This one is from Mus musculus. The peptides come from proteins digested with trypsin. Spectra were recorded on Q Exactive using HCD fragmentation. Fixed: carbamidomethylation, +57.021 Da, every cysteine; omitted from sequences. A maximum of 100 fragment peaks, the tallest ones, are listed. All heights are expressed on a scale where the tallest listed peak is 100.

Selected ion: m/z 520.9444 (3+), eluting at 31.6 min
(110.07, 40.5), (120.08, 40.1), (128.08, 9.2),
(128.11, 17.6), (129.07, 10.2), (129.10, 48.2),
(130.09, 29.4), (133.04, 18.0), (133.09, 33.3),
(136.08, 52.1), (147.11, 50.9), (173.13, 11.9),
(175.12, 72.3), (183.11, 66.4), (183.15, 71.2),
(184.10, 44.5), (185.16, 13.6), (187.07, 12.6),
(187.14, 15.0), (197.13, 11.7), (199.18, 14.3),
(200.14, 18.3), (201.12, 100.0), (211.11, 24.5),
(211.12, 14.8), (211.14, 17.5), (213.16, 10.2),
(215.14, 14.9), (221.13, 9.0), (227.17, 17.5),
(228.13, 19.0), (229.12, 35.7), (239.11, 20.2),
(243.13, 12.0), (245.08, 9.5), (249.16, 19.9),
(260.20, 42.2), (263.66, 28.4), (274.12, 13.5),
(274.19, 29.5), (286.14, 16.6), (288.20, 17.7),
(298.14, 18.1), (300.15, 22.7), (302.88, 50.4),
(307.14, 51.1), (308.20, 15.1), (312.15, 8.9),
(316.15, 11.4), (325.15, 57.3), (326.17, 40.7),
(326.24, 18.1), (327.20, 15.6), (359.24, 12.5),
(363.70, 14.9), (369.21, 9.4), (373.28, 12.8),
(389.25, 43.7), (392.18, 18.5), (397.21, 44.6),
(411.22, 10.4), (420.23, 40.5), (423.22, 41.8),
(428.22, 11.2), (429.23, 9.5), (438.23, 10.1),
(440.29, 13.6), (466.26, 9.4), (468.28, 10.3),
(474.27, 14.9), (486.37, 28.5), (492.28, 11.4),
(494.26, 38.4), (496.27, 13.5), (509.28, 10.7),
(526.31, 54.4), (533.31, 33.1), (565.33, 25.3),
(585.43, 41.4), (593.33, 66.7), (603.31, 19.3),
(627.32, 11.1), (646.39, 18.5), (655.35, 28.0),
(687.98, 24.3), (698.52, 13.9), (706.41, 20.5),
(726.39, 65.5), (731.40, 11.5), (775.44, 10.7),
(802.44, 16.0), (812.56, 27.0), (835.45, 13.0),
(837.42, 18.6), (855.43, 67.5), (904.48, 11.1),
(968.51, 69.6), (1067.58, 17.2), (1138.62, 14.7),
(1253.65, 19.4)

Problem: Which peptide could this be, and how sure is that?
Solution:
#1 PPLDAVIEAEHTLR - 0.90

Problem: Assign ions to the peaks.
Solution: Imm-H at 110.07 | y1 at 175.12 | y4++ at 263.66 | int. DAV at 286.14 | y2 at 288.20 | int. LDA at 300.15 | b3 at 308.20 | int. PLD at 326.17 | y6++ at 363.70 | y3 at 389.25 | int. PLDA at 397.21 | b4 at 423.22 | y7++ at 428.22 | a5 at 466.26 | b5 at 494.26 | int. PLDAV at 496.27 | y4-NH3 at 509.28 | y4 at 526.31 | a6 at 565.33 | b6 at 593.33 | y11++ at 627.32 | y5 at 655.35 | b7 at 706.41 | y6 at 726.39 | b8 at 835.45 | y7-H2O at 837.42 | y7 at 855.43 | y8 at 968.51 | y9 at 1067.58 | y10 at 1138.62 | y11 at 1253.65

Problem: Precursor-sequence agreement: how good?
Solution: Since the calculated m/z is 520.9509, the error works out to -12.4 ppm.

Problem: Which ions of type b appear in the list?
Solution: b3, b4, b5, b6, b7 and b8.

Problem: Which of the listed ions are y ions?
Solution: y1, y2, y3, y4, y5, y6, y7, y8, y9, y10 and y11.

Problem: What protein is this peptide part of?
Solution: ATP-dependent RNA helicase A (Dhx9, E9QNN1), residues 827 to 840.